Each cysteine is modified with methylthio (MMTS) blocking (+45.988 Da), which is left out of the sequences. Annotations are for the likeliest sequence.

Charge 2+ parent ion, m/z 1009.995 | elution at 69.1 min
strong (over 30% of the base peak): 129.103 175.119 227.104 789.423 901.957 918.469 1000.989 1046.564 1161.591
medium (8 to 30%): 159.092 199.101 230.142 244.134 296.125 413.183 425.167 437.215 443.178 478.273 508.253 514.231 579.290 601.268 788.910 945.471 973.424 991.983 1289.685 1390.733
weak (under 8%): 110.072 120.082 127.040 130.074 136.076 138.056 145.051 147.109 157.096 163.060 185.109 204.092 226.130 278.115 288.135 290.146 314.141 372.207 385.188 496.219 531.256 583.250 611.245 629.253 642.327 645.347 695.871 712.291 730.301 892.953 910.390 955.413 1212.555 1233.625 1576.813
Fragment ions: 120.08 is Imm-F; 159.09 is Imm-W; 175.12 is y1; 227.10 is int PE; 288.14 is int WT; 290.15 is y2; 296.13 is b3-H2O; 413.18 is int PEW; 425.17 is b4-H2O; 437.22 is y3; 443.18 is b4; 508.25 is y4; 514.23 is int PEWT; 531.26 is int WTKD; 579.29 is y5; 611.25 is b5-H2O; 629.25 is b5; 642.33 is int PEWTK; 645.35 is y11 2+; 695.87 is y12 2+; 712.29 is b6-H2O; 730.30 is b6; 788.91 is y13 2+; 789.42 is y7; 892.95 is y15-H2O 2+; 901.96 is y15 2+; 918.47 is y8; 945.47 is y16 2+; 955.41 is b8-H2O; 973.42 is b8; 1000.99 is prec-H2O 2+; 1046.56 is y9; 1161.59 is y10; 1212.56 is b10-H2O; 1289.69 is y11; 1390.73 is y12; 1576.81 is y13
Potential peptides:
  ESPEWTKDKEPLAAFDR (confident, 99%)
Calculated monoisotopic mass: 2017.9745 Da | Matched intensity: 77% | Cleavages seen: 14 of 16 | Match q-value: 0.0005 | Precursor neutral mass: 2017.975 Da

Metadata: Material from Solanum tuberosum was analysed. Conditions of this sample: material: tuber tissue. Cleaved with trypsin. Mass spectrometer: Q Exactive.